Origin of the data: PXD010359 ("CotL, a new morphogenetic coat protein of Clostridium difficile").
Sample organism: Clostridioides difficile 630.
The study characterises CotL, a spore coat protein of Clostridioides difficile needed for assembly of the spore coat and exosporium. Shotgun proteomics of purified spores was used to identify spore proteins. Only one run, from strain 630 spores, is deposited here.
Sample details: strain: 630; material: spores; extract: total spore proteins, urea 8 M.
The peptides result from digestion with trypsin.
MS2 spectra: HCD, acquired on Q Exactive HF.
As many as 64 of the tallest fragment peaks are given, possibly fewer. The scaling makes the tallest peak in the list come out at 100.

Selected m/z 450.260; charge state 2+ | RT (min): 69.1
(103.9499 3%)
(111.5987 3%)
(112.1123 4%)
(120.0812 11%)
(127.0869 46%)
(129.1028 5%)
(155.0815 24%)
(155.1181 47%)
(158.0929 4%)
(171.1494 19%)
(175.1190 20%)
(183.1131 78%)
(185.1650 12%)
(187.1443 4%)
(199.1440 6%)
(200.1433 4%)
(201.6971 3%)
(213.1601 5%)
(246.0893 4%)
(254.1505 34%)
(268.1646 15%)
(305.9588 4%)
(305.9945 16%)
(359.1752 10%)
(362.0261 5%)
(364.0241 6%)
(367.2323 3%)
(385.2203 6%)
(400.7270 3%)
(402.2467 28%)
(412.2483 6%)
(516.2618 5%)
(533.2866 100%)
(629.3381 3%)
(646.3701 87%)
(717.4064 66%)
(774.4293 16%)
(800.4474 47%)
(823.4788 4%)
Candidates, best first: {"[Delta:H(2)C(2)]-VGALMNIR": "70%"}
Assigned peaks:
155.1181 → a2
158.0929 → y1-NH3
175.1190 → y1
183.1131 → b2
246.0893 → internal-MN
254.1505 → b3
359.1752 → internal-LMN
367.2323 → b4
385.2203 → y3-NH3
402.2467 → y3
516.2618 → y4-NH3
533.2866 → y4
629.3381 → y5-NH3
646.3701 → y5
717.4064 → y6
774.4293 → y7